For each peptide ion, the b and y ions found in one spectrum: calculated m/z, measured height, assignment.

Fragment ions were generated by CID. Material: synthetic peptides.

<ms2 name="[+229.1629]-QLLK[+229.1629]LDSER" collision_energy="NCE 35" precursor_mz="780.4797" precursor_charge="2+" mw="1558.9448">
<Mz>358.229 391.194 471.313 488.785 506.221 527.873 584.397 585.387 601.869 619.305 628.903 693.424 941.655 976.562 1054.739 1089.646 1169.766 1202.731 1256.798 1385.840</Mz>
<I>0.100 0.590 0.130 0.010 0.070 0.010 0.100 0.250 0.090 0.080 0.030 0.140 0.090 0.090 0.070 0.100 1.000 0.130 0.030 0.250</I>
<label>"b(1)" "y(3)" "b(2)" "y(6)(2+)" "y(4)" "b(5)(2+)" "b(3)" "b(6)(2+)" "y(8)(2+)" "y(5)" "b(7)(2+)" "b(8)(2+)" "b(4)" "y(6)" "b(5)" "y(7)" "b(6)" "y(8)" "b(7)" "b(8)"</label>
</ms2>

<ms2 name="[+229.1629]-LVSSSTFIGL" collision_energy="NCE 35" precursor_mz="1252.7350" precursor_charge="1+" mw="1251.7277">
<Mz>442.323 529.355 616.387 703.419 804.466 910.488 951.535 1064.619 1121.640</Mz>
<I>0.070 0.060 0.070 0.100 0.210 0.050 0.660 1.000 0.340</I>
<label>"b(2)" "b(3)" "b(4)" "b(5)" "b(6)" "y(9)" "b(7)" "b(8)" "b(9)"</label>
</ms2>

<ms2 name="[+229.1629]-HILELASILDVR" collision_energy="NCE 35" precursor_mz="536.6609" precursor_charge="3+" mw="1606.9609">
<Mz>175.119 274.187 297.202 351.711 361.724 367.229 387.229 389.214 418.266 480.313 497.300 502.298 508.293 553.842 593.397 610.384 615.382 667.898 702.414 717.432 722.440 773.452 835.524 886.536 906.561 993.593 1015.578</Mz>
<I>0.027 0.425 0.096 0.027 0.493 0.041 0.027 0.466 1.000 0.096 0.356 0.945 0.041 0.192 0.110 0.274 0.274 0.479 0.781 0.082 0.192 0.260 0.055 0.055 0.027 0.014 0.027</I>
<label>"y(1)" "y(2)" "b(3)(2+)" "y(6)(2+)" "b(4)(2+)" "b(1)" "y(7)(2+)" "y(3)" "b(5)(2+)" "b(2)" "b(7)(2+)" "y(4)" "y(9)(2+)" "b(8)(2+)" "b(3)" "b(9)(2+)" "y(5)" "b(10)(2+)" "y(6)" "b(11)(2+)" "b(4)" "y(7)" "b(5)" "y(8)" "b(6)" "b(7)" "y(9)"</label>
</ms2>

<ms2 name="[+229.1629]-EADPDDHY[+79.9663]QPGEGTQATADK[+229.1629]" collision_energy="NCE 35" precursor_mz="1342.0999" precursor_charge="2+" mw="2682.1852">
<Mz>376.276 430.250 491.303 545.277 562.340 663.387 716.367 734.425 739.295 757.357 862.483 872.383 906.412 963.531 1009.442 1010.910 1020.552 1021.439 1061.434 1069.965 1127.479 1149.595 1154.466 1162.997 1206.616 1252.472 1303.669 1380.531 1431.728 1534.605 1663.647 1674.757 1811.816 1821.717 1926.843 1949.775</Mz>
<I>0.050 0.070 0.040 1.000 0.050 0.070 0.020 0.040 0.010 0.400 0.020 0.600 0.030 0.020 0.100 0.030 0.300 0.110 0.040 0.120 0.020 0.050 0.100 0.040 0.050 0.100 0.550 0.210 0.070 0.020 0.080 0.070 0.310 0.010 0.160 0.010</I>
<label>"y(1)" "b(2)" "y(2)" "b(3)" "y(3)" "y(4)" "y(12)(2+)" "y(5)" "b(10)(2+)" "b(5)" "y(6)" "b(6)" "y(14)(2+)" "y(7)" "b(7)" "b(16)(2+)" "y(8)" "y(16)(2+)" "b(17)(2+)" "y(17)(2+)" "y(18)(2+)" "y(9)" "b(19)(2+)" "y(19)(2+)" "y(10)" "b(8)" "y(11)" "b(9)" "y(12)" "b(11)" "b(12)" "y(13)" "y(14)" "b(14)" "y(15)" "b(15)"</label>
</ms2>

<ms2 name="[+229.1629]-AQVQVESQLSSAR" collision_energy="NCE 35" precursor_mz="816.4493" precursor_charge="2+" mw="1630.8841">
<Mz>301.207 331.185 333.188 374.701 420.220 429.266 528.334 533.304 602.320 656.393 661.363 666.349 748.395 755.461 877.437 884.504 971.536 976.506 1099.594 1104.564 1203.633 1212.679 1299.711 1331.691 1386.743 1457.780</Mz>
<I>0.300 0.010 0.030 0.020 0.100 0.830 0.510 0.080 0.040 1.000 0.130 0.010 0.900 0.510 0.480 0.860 0.180 0.590 0.240 0.690 0.610 0.230 0.080 0.460 0.050 0.120</I>
<label>"b(1)" "y(6)(2+)" "y(3)" "y(7)(2+)" "y(4)" "b(2)" "b(3)" "y(5)" "y(11)(2+)" "b(4)" "y(6)" "y(12)(2+)" "y(7)" "b(5)" "y(8)" "b(6)" "b(7)" "y(9)" "b(8)" "y(10)" "y(11)" "b(9)" "b(10)" "y(12)" "b(11)" "b(12)"</label>
</ms2>

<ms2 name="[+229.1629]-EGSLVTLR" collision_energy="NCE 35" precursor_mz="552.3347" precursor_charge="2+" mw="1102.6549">
<Mz>175.119 288.203 359.213 373.232 389.251 416.234 488.319 503.266 601.403 616.350 688.435 715.419 745.457 816.466 929.551</Mz>
<I>0.240 0.060 0.270 0.030 0.070 0.060 0.050 0.160 0.080 0.640 0.090 1.000 0.620 0.760 0.300</I>
<label>"y(1)" "y(2)" "b(1)" "y(7)(2+)" "y(3)" "b(2)" "y(4)" "b(3)" "y(5)" "b(4)" "y(6)" "b(5)" "y(7)" "b(6)" "b(7)"</label>
</ms2>

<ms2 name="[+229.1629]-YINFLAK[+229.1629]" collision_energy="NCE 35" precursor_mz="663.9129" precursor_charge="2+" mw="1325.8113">
<Mz>376.276 393.234 447.313 506.318 560.397 620.361 707.465 767.429 821.508 880.513 934.592 951.550</Mz>
<I>0.490 0.800 0.640 0.570 0.540 0.460 0.390 0.510 1.000 0.540 0.850 0.410</I>
<label>"y(1)" "b(1)" "y(2)" "b(2)" "y(3)" "b(3)" "y(4)" "b(4)" "y(5)" "b(5)" "y(6)" "b(6)"</label>
</ms2>

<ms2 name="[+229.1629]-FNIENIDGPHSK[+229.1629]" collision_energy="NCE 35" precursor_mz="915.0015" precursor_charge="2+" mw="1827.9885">
<Mz>376.276 377.239 463.308 491.282 600.367 604.366 669.864 683.851 697.419 726.886 733.408 754.441 847.451 869.468 960.535 982.552 1075.562 1096.595 1132.584 1225.637 1338.721 1366.695 1452.764 1453.727</Mz>
<I>0.050 0.040 0.130 0.080 0.100 0.070 0.010 0.010 0.060 0.020 0.140 1.000 0.130 0.120 0.110 0.030 0.970 0.090 0.050 0.060 0.030 0.050 0.030 0.030</I>
<label>"y(1)" "b(1)" "y(2)" "b(2)" "y(3)" "b(3)" "y(10)(2+)" "b(10)(2+)" "y(4)" "y(11)(2+)" "b(4)" "y(5)" "b(5)" "y(6)" "b(6)" "y(7)" "b(7)" "y(8)" "b(8)" "y(9)" "y(10)" "b(10)" "y(11)" "b(11)"</label>
</ms2>